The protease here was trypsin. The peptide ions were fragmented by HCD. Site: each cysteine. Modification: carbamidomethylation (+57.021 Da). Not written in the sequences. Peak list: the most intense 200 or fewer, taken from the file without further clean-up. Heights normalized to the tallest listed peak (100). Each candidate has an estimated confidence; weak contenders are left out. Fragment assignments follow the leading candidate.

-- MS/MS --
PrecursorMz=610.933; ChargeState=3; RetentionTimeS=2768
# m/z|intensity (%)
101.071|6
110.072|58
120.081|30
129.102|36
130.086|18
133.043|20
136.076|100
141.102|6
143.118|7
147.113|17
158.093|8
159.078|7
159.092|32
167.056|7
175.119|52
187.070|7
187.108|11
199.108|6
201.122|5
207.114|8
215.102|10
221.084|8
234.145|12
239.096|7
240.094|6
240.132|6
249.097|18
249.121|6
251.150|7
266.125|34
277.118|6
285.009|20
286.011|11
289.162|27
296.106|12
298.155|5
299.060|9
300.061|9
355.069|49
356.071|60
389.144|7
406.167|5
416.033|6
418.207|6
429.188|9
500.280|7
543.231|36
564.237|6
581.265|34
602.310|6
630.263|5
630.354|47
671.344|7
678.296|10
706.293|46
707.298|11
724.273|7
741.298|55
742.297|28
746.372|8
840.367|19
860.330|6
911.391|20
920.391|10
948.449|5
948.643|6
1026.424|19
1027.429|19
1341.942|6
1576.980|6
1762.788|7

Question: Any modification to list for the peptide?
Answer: No.

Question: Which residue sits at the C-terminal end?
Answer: R = arginine.

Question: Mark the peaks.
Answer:
101.07,imm(Q)
110.07,imm(H)
133.04,imm(C(cam))
136.08,imm(Y)
158.09,y1-NH3
175.12,y1
187.07,internal-DA
187.11,internal-VD-CO
215.10,internal-VD
249.10,b2-NH3
266.13,b2
289.16,y2
418.21,y3
429.19,b3
543.23,b4
564.24,y4-NH3
581.27,y4
678.30,a5
706.29,b5
707.30,b5 13C
724.27,y5-NH3
741.30,y5
742.30,y5 13C
840.37,y6
920.39,b7
1026.42,y8
1027.43,y8 13C

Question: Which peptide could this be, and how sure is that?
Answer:
#1 HQYNYVDAVCYENR | confident, 99%